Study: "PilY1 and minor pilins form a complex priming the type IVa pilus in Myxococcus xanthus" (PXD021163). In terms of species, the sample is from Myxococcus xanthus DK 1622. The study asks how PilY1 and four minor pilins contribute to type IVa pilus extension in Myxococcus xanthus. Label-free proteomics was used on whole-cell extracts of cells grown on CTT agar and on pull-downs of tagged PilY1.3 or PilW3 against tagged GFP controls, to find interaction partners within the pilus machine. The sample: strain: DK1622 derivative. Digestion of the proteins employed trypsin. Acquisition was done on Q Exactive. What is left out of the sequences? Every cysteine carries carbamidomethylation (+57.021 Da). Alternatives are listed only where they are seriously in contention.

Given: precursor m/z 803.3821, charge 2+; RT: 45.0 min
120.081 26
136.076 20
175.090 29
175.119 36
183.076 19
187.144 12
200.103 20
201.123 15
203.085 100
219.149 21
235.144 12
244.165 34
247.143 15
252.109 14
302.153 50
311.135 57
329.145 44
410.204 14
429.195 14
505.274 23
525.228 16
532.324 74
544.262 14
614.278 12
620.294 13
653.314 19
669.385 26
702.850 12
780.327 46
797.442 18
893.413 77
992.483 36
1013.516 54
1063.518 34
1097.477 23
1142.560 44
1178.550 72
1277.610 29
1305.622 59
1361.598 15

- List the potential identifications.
  EAQVDAVLCDTTQR
Conf.: confident

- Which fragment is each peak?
  175.12 -> y1; 183.08 -> b2-H2O; 200.10 -> int AQ; 311.14 -> b3-H2O; 329.15 -> b3; 410.20 -> b4-H2O; 505.27 -> y4; 525.23 -> b5-H2O; 614.28 -> b6; 620.29 -> y5; 780.33 -> y6; 893.41 -> y7; 992.48 -> y8; 1063.52 -> y9; 1178.55 -> y10; 1277.61 -> y11

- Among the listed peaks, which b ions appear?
  b3 and b6.

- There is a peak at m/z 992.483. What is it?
  That's y8 at m/z 992.483, in other words the last 8 residues (VLCDTTQR), charge 1+.